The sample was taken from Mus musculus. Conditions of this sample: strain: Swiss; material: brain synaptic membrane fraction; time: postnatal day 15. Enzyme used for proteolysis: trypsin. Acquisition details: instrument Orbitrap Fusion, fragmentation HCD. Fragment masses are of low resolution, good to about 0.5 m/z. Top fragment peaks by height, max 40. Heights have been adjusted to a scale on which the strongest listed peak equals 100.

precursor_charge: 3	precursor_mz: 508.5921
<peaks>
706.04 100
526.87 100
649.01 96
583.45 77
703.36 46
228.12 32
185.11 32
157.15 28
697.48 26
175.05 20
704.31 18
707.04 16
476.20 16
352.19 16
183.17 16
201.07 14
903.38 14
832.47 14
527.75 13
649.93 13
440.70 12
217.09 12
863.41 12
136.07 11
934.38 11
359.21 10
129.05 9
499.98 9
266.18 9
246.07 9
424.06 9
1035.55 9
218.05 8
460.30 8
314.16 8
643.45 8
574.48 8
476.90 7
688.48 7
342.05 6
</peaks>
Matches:
1) INMLTAGYAERER	0.99
PTMs: none; Molecular formula: C64H106N20O21S; Calculated monoisotopic mass: 1522.7562 Da; Matched intensity: 60%; Protein: Connector enhancer of kinase suppressor of ras 2 (Cnksr2, Q80YA9); Organism: Mus musculus; Observed mass: 1522.754 Da; Order taken from the database: G7-E10, R11-E12
Identified fragments:
136.07 → imm(Y)
157.15 → y1-H2O+
175.05 → y1+
228.12 → b2+
359.21 → b3+
440.70 → y7++
460.30 → y3+
476.20 → y8++
526.87 → y9++
574.48 → y10-H2O++
583.45 → y10++
649.01 → y11++
706.04 → y12++
863.41 → y7-NH3+